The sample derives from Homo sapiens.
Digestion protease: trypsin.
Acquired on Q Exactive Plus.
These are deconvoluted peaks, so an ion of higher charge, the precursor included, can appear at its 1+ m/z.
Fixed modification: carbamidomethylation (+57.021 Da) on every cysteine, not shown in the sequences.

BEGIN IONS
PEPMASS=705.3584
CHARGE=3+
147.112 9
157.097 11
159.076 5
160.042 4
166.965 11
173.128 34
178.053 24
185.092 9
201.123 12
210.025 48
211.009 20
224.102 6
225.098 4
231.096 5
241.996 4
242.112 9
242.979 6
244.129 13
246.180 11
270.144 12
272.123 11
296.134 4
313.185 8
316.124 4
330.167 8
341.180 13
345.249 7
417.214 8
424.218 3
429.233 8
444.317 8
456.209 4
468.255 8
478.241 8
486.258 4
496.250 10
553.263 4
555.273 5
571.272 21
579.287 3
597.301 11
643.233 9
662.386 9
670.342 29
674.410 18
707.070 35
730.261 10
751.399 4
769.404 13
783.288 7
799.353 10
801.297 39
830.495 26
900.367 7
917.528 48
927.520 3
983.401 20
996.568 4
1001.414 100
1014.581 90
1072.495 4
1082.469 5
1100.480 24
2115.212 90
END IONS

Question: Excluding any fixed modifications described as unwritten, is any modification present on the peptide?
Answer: No modifications to list.

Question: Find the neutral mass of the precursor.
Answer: 2113.053 Da; that is (m/z − 1.00728) times 3.

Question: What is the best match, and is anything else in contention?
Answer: TVASHTSDSDVPSGVTEVVVK 0.99

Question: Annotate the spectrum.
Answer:
y1: 147.112
y2: 246.180
y3: 345.249
y3^2: 173.128
y4: 444.317
y6: 674.410
y8: 830.495
y9: 917.528
y10: 1014.581
b2: 201.123
b5: 496.250
b6: 597.301
b8: 799.353
b10: 1001.414
b11: 1100.480
y10-H2O: 996.568
b4-H2O: 341.180
b5-H2O: 478.241
b6-H2O: 579.287
b10-H2O: 983.401
b11-H2O: 1082.469
a5: 468.255
GV internal: 157.097
AS internal: 159.076
PS internal: 185.092
PSG-H2O internal: 224.102
SH internal: 225.098
TE internal: 231.096
PSG internal: 242.112
SGV internal: 244.129
ASH internal: 296.134
VTE internal: 330.167
VTEV internal: 429.233
PSGVTE internal: 571.272

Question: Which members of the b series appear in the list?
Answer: b2, b5, b6, b8, b10 and b11.